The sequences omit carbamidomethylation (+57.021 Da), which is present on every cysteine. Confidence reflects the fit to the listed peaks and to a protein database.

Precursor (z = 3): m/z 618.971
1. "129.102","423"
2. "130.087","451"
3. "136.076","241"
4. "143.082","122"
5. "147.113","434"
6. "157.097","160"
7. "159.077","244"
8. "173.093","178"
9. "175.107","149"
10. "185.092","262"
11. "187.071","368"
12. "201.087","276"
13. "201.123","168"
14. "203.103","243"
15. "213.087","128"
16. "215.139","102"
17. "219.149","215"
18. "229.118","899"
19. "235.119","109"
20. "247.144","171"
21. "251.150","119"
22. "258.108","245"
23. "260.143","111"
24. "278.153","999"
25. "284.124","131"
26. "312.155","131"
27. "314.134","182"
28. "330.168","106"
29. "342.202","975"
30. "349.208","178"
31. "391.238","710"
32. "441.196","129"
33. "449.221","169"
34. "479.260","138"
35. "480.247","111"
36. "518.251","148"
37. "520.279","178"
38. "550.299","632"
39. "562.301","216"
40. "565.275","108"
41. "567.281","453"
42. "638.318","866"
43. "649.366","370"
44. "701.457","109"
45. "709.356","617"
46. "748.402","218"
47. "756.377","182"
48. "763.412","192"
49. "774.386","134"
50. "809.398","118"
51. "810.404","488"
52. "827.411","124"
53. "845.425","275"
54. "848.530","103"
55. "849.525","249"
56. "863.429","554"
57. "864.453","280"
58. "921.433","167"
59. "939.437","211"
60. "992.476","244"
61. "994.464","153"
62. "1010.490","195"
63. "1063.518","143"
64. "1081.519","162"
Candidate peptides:
1) TTELDTLAAETAASMTTK [99%]
Modified residues: none; Elemental formula: C76H131N19O32S; Monoisotopic mass: 1853.8928 Da; Explained intensity: 39%; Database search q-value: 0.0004; Protein: Ribonucleoside-diphosphate reductase (NEMVEDRAFT_v1g158066, A7RFW8); Protein positions: 63-80; Taxon: Nematostella vectensis
Annotated peaks: 147.113 y1; 349.208 y3; 175.107 y3^2; 480.247 y4; 567.281 y5; 638.318 y6; 709.356 y7; 810.404 y8; 939.437 y9; 1010.490 y10; 1081.519 y11; 203.103 b2; 774.386 b7; 845.425 b8; 129.102 y1-H2O; 130.087 y1-NH3; 921.433 y9-H2O; 992.476 y10-H2O; 1063.518 y11-H2O; 185.092 b2-H2O; 314.134 b3-H2O; 756.377 b7-H2O; 827.411 b8-H2O; 312.155 internal LDT-H2O; 330.168 internal LDT

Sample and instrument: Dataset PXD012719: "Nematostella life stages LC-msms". The sample analysed here came from Nematostella vectensis. Digest: trypsin. Acquisition was done on Q Exactive. Multiply charged fragments may be listed at their singly charged m/z, since the data were charge-deconvoluted.